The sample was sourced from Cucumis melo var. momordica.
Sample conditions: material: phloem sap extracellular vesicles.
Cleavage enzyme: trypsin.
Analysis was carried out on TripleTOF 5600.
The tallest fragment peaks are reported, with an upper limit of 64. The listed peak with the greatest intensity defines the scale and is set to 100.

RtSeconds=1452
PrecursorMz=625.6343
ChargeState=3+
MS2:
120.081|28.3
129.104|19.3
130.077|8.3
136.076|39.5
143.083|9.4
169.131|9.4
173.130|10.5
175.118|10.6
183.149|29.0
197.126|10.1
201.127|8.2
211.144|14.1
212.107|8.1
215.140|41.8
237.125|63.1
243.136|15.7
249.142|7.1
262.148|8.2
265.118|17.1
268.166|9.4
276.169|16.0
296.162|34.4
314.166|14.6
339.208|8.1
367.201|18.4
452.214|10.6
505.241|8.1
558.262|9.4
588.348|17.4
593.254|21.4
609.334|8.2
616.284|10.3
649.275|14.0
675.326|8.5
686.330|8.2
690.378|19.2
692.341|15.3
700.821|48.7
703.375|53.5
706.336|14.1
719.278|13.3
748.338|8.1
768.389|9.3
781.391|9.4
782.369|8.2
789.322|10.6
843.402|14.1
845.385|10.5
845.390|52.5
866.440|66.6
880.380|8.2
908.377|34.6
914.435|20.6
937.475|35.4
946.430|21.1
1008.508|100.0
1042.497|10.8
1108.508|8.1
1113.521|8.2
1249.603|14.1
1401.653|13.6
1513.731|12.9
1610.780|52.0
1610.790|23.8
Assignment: TYPLSEAAQAHSDLESR (prob. 0.99)
Precursor error: +0.2 ppm; Intensity explained: 25%; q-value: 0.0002; Taxon: Cucumis melo; Observed mass: 1873.881 Da; Stretches of unproven order: T1-Y2, S5-A7, S12-E15
Matched peaks: 175.118 y1, 262.148 y2, 706.336 y6, 843.402 y7, 914.435 y8, 1042.497 y9, 1113.521 y10, 700.821 y13^2, 1513.731 y14, 1610.780 y15, 265.118 b2, 237.125 a2, 136.076 imm. Y